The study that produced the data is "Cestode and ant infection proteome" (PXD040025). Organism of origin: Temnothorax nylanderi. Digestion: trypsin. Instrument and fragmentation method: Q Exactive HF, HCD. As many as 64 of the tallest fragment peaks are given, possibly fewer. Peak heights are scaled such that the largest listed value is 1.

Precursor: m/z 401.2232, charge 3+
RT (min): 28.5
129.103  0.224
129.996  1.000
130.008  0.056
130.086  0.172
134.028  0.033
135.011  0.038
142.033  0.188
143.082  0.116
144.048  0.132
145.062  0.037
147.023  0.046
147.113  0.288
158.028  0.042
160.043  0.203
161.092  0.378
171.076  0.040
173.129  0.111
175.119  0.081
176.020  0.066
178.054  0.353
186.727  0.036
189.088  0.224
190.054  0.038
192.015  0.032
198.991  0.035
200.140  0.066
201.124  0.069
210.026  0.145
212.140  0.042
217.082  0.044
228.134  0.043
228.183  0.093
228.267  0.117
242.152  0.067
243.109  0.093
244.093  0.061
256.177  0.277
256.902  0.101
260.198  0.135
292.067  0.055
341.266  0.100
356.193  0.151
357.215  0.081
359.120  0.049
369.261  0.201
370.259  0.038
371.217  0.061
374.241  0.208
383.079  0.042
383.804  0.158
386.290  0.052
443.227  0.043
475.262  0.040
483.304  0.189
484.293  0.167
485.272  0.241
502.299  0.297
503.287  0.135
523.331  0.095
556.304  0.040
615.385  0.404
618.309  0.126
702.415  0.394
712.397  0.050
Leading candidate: RVLNTDENIK - 0.99
Chemical formula: C50H88N16O18 | Precursor error: +1.3 ppm | Bond coverage: 8 of 9 | Observed mass: 1200.648 Da
Fragment assignments:
* 147.113 = y1
* 260.198 = y2
* 374.241 = y3
* 503.287 = y4
* 618.309 = y5
* 256.177 = b2
* 369.261 = b3
* 483.304 = b4
* 129.103 = y1-H2O
* 130.086 = y1-NH3
* 357.215 = y3-NH3
* 485.272 = y4-H2O
* 228.183 = a2
* 341.266 = a3
* 359.120 = internal DEN